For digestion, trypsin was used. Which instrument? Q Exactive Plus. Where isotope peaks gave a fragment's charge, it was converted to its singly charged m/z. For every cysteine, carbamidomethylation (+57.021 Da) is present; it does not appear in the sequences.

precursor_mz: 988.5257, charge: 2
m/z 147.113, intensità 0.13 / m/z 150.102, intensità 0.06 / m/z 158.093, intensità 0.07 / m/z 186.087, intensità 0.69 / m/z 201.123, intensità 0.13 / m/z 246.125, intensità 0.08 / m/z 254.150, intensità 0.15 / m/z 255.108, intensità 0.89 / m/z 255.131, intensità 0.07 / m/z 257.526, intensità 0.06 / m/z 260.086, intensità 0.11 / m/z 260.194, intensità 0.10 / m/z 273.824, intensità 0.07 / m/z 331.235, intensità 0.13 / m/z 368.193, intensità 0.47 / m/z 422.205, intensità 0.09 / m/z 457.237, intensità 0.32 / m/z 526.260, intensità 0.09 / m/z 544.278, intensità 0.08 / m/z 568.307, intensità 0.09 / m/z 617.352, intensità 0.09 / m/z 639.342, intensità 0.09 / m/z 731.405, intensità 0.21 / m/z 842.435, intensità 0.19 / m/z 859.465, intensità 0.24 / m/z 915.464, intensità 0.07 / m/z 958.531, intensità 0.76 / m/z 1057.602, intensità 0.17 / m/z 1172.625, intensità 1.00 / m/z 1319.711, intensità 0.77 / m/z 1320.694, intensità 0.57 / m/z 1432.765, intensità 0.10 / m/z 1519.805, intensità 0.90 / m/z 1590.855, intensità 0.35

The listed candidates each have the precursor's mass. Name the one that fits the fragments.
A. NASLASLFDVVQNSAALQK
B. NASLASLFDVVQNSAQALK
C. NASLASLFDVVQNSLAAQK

B, i.e. NASLASLFDVVQNSAQALK. Matched b and y ions per candidate: 14 for A, 16 for B and 14 for C.

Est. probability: 0.99
Fragment annotation:
y1: 147.113
a2: 158.093
b2: 186.087
int SL: 201.123
b3-H2O: 255.108
y2: 260.194
y3: 331.235
b4-H2O: 368.193
b5: 457.237
b6-H2O: 526.260
b6: 544.278
y6: 617.352
b7-H2O: 639.342
y7: 731.405
y8-NH3: 842.435
y8: 859.465
y9: 958.531
y10: 1057.602
y11: 1172.625
y12: 1319.711
y13: 1432.765
y14: 1519.805
y15: 1590.855